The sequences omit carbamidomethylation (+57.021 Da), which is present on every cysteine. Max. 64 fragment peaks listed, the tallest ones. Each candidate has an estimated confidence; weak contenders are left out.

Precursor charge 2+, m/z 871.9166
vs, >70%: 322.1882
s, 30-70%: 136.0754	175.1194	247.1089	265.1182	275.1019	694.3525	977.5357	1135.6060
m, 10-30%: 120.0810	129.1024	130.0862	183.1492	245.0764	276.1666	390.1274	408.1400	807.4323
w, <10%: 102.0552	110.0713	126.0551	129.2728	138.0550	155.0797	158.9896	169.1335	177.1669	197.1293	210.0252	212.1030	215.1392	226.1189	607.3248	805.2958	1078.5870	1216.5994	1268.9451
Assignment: [Acetyl]-SYDEAGTGLLSVADFR (prob. 99%)
Formula: C76H115N19O28
Calculated mass: 1741.8159 Da
Error: +1.6 ppm
From protein: EF-hand calcium-binding domain-containing protein 6 (EFCAB6, Q5THR3)
Location: 1445-1460
Taxon: Homo sapiens
Order taken from the database: S1-D3, E4-A5, G8-L9, V12-D14
Interpreted peaks:
322.1882 → y_2
136.0754 → imm Y
694.3525 → y_6
265.1182 → a_2
1135.6060 → y_11
275.1019 → b_2-H2O
977.5357 → y_9
175.1194 → y_1
120.0810 → imm F
807.4323 → y_7
245.0764 → internal-DE
408.1400 → b_3
390.1274 → b_3-H2O
805.2958 → b_8-H2O
607.3248 → y_5
1078.5870 → y_10
102.0552 → a_1

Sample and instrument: The sample analysed here came from Homo sapiens. Conditions of this sample: material: ejaculated spermatozoa. The proteins were cleaved with trypsin. Fragmentation: HCD.